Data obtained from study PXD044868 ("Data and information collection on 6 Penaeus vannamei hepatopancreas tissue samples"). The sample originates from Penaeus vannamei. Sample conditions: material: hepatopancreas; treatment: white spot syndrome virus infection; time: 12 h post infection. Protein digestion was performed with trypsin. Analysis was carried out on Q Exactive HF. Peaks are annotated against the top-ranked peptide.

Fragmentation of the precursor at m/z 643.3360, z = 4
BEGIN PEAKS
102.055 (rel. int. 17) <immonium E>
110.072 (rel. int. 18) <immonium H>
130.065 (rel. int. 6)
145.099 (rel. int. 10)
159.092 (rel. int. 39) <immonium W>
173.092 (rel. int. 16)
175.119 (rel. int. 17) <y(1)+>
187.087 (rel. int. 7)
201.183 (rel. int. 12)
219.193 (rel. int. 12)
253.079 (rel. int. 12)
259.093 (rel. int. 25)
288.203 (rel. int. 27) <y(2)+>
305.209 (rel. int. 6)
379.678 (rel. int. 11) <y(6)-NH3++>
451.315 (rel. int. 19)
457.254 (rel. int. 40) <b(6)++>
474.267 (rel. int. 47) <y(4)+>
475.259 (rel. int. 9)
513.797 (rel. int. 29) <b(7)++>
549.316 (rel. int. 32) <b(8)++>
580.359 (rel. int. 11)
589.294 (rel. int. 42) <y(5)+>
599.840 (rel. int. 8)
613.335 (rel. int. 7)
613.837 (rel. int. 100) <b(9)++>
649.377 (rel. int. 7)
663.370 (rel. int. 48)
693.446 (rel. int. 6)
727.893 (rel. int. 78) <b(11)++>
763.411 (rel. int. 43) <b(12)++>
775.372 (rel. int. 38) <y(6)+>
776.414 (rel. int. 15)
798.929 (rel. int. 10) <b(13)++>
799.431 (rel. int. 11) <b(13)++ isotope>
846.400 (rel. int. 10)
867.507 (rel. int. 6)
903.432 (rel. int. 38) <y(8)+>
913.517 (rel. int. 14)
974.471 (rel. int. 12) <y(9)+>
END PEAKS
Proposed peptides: {"[iTRAQ8plex]-AESALHLAEVEAAAGAWDGEIR": "99%"}
Mods: an iTRAQ 8-plex tag on the N-terminus
Calculated mass: 2569.3079 Da
Error: +2.7 ppm
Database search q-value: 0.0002
Residues whose order the peaks leave open: A1-H6, V10-E11, G15-A16, G19-E20